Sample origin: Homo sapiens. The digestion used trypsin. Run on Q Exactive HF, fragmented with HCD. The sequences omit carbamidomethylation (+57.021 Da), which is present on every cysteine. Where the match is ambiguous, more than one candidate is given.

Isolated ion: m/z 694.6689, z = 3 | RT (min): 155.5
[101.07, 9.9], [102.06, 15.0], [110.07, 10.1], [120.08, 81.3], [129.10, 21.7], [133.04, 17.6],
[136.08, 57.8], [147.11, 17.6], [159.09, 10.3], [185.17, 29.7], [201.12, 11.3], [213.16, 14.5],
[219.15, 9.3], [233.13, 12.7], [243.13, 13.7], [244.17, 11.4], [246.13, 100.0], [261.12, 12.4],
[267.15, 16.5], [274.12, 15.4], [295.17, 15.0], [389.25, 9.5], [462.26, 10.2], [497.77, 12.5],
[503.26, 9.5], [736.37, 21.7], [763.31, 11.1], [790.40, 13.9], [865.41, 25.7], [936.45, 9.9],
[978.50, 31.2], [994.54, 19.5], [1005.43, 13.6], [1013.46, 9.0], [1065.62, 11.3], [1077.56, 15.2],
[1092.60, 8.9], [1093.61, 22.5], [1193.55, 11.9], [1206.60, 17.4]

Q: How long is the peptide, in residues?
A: 17 residues long.

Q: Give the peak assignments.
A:
- 246.13: a2
- 136.08: imm Y
- 978.50: y8
- 185.17: internal VL-CO
- 865.41: y7
- 129.10: y1-H2O
- 736.37: y6
- 147.11: y1
- 133.04: a1
- 1206.60: y10
- 274.12: b2
- 1077.56: y9
- 102.06: imm E
- 213.16: internal VL
- 790.40: y13(2+)
- 243.13: internal LE
- 1005.43: b8
- 233.13: internal PY-CO
- 261.12: internal PY
- 763.31: b6
- 389.25: y3

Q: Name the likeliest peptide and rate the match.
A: {"CINDPYLEVLETMDNKK": "99%"}

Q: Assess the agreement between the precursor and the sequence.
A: The calculated m/z comes out at 694.6676, for an error of +1.9 ppm.

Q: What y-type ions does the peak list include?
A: y1, y3, y6, y7, y8, y9, y10 and y13.

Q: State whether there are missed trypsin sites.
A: Cleavage did not occur after K16; the total is 1.